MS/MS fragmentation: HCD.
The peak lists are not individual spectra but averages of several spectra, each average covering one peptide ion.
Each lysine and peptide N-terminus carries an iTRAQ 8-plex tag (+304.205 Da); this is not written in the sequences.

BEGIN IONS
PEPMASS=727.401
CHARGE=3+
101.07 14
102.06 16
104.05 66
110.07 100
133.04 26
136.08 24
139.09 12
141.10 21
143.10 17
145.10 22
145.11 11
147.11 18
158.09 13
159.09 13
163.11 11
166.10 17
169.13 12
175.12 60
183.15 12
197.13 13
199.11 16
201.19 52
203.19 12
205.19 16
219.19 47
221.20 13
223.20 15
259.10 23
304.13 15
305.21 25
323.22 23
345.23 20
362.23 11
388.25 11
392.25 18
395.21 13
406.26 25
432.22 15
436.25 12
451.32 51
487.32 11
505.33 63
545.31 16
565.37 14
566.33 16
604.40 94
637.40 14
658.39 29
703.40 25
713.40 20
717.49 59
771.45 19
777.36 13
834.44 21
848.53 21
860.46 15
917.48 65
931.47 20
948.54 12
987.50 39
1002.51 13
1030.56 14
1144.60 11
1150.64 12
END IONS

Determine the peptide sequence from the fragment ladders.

The 3+ precursor at m/z 727.401 corresponds to a neutral mass of 2179.181 Da.

y series from the C-terminal end, starting value H2O + H+ (19.018):
y1 175.12: +156.10 = R
y3 432.22: +257.10 = possibly A + W, or E + Q
y4 545.31: +113.09 = L/I
y5 658.39: +113.08 = L/I
y7 860.46: +202.07 = possibly A + M, or C + V, or D + S
y8 917.48: +57.02 = G
y9 1030.56: +113.08 = L/I
y10 1144.60: +114.04 = N
Whole peptide (MH+) minus the last y ion: 1035.59 = residues not identified by this step

Beginning at a proton (1.007), read the b ions from the N-terminus:
b1 406.26: +405.25 = T with the terminal +304.21
b2 505.33: +99.07 = V
b3 604.40: +99.07 = V
b4 717.49: +113.09 = L/I
b5 848.53: +131.04 = M
b ion 1150.64: +302.11 = residues not identified by this step

Joining the ladders at b 848.53 and y 1144.60: 188.07 = possibly G + M, or S + T

Putting the steps together: TVVLM{188.07}NLG{202.07}LL{257.10}R. This is not a full sequence. Mass does not tell L from I, so L stands for either.

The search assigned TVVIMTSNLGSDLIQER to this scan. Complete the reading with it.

Gap 188.07 -> TS (188.080)
Gap 202.07 -> SD (202.059)
Gap 257.10 -> QE (257.101)
Calculated mass 2179.183 Da; observed 2179.181 Da.

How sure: 99%
Fragment assignments:
101.07	immonium Q
102.06	immonium E
104.05	immonium M
158.09	y1-NH3
175.12	y1
305.21	tag ion
406.26	b1
432.22	y3
487.32	b2-H2O
505.33	b2
545.31	y4
604.40	b3
658.39	y5
717.49	b4
848.53	b5
860.46	y7
917.48	y8
1030.56	y9
1144.60	y10
1150.64	b8